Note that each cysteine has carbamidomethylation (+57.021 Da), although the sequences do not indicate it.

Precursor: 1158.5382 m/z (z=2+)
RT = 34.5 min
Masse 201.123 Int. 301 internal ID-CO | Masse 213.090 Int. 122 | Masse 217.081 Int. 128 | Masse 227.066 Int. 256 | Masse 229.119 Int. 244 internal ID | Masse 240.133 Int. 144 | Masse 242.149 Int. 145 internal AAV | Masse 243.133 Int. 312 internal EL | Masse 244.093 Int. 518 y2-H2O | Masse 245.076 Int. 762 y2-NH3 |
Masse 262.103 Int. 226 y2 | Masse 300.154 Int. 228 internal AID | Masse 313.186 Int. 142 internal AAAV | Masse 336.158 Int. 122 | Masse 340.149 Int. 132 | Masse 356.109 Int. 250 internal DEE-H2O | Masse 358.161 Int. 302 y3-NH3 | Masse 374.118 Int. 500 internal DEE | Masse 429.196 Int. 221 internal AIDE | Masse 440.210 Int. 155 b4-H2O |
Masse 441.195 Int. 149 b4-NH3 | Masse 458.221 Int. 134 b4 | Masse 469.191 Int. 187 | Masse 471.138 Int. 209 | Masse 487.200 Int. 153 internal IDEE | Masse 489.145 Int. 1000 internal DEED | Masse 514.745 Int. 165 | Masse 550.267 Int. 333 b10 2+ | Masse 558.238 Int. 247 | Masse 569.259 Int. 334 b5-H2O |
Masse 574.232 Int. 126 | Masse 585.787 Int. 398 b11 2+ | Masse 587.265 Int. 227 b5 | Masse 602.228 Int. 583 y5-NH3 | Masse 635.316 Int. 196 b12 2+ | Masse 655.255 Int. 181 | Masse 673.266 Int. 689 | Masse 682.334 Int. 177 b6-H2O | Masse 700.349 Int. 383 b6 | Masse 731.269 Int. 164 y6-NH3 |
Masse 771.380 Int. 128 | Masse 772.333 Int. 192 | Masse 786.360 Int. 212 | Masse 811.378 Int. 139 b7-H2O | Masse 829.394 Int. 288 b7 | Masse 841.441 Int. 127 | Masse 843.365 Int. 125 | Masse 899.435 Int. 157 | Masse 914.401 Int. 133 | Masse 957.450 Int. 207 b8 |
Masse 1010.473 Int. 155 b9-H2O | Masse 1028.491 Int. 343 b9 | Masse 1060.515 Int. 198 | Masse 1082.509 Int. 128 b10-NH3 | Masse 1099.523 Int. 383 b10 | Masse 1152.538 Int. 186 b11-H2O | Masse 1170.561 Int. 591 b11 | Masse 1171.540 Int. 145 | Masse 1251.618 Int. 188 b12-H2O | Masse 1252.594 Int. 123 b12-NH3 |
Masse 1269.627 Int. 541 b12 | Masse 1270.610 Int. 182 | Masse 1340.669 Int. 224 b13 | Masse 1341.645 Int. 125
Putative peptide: EAEKELEQAAAVAIDEEDIEN (confidence 99%)
PTMs: none | Molecular formula: C96H154N24O42 | Monoisotopic mass: 2315.0652 Da | Backbone bonds with an ion: 11 of 20 | Protein match: GTP-binding nuclear protein Ran (P38545) | Species: Plasmodium falciparum | Neutral mass: 2315.062 Da

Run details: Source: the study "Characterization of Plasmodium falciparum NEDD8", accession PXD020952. The sample is from Plasmodium falciparum D10. Experimental condition: strain: D10; material: asexual erythrocytic stage parasites (saponin-isolated); genotype: expressing HA-tagged PfNEDD8; treatment: anti-HA immunoprecipitation; medium: RPMI1640-albumax in human erythrocytes; time: asynchronous culture; extract: anti-HA immunoprecipitate, in-gel trypsin digest. Cleavage enzyme: trypsin. Data were collected with HCD fragmentation on Q Exactive HF.